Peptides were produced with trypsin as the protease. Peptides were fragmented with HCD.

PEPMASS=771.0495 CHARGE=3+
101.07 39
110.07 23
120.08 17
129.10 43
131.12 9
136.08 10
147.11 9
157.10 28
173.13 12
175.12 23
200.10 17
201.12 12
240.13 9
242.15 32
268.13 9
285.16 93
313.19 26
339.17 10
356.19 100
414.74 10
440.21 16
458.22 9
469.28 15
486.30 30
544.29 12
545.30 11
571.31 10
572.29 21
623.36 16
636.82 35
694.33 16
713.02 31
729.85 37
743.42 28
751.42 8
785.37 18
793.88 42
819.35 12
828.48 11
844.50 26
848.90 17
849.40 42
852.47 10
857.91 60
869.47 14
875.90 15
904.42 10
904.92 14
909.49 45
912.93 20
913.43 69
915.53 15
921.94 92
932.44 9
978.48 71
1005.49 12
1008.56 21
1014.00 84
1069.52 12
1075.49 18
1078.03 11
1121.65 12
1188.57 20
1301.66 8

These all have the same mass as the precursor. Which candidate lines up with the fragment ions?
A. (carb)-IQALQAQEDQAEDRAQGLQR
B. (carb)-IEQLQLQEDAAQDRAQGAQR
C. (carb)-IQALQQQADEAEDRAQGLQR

(carb)-IQALQQQADEAEDRAQGLQR, candidate C.

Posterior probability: 90%
Identified fragments:
mz,ion
101.07,immonium Q
129.10,a1+
157.10,b1+
175.12,y1+
200.10,internal QA
242.15,internal LQ
268.13,b2-NH3+
285.16,b2+
313.19,internal QAL
339.17,b3-NH3+
356.19,b3+
414.74,y7++
469.28,b4+
636.82,y11++
694.33,y12++
729.85,y13++
785.37,y14-NH3++
793.88,y14++
828.48,y7+
848.90,y15-H2O++
849.40,y15-NH3++
857.91,y15++
912.93,y16-H2O++
913.43,y16-NH3++
921.94,y16++
978.48,y17++
1005.49,y18-NH3++
1014.00,y18++
1069.52,y19-NH3++
1078.03,y19++